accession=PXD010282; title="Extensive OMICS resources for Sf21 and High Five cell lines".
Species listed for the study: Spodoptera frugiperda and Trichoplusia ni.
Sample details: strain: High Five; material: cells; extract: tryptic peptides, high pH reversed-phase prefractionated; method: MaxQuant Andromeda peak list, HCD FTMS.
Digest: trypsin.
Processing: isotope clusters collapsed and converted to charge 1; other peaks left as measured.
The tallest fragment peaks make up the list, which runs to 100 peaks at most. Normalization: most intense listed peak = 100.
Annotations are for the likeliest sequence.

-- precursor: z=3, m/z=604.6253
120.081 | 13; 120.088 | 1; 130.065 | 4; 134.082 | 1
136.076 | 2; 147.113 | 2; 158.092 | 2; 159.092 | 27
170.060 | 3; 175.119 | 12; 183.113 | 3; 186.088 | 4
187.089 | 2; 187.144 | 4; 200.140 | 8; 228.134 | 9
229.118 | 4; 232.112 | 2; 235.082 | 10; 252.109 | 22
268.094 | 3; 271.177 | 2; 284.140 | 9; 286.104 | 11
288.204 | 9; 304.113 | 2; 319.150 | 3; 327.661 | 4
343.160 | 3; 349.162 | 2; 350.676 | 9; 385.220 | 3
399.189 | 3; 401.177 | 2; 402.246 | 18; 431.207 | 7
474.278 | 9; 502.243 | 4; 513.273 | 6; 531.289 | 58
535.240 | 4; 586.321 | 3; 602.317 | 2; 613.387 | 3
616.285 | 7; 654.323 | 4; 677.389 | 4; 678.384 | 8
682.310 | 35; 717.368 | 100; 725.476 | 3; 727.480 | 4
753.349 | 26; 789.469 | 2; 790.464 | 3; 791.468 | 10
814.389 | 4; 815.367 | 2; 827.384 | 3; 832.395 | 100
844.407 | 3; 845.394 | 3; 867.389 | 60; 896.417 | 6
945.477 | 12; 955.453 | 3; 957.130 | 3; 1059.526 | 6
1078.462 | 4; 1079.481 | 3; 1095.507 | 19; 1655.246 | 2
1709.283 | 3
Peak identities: {"immonium F": 120.081, "y(1)-17": 158.092, "immonium W": 159.092, "y(1)": 175.119, "int AN": 186.088, "int NL-28": 200.140, "int NL": 228.134, "int LD": 229.118, "b(2)-17": 235.082, "b(2)": 252.109, "y(2)-17": 271.177, "int PW": 284.140, "y(2)": 288.204, "int NLD": 343.160, "b(3)": 349.162, "y(5)-17^2": 350.676, "y(3)-17": 385.220, "y(3)": 402.246, "int PWF": 431.207, "int PWFA": 502.243, "y(4)-18": 513.273, "y(4)": 531.289, "b(4)": 535.240, "int PWFAN": 616.285, "b(5)": 682.310, "y(5)": 717.368, "b(6)": 753.349, "y(6)-18": 814.389, "y(6)-17": 815.367, "y(6)": 832.395, "b(7)": 867.389, "y(7)": 945.477, "y(8)": 1059.526, "b(9)": 1095.507}
Putative peptide: NHPWFANLDWENLR, probability 0.99
Modified residues: none; Calculated mass: 1810.8540 Da; Error: +0.1 ppm; Share of listed intensity explained: 81%; Bond coverage: 12 of 13; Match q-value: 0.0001; Precursor neutral mass: 1810.854 Da; Order taken from the database: N1-H2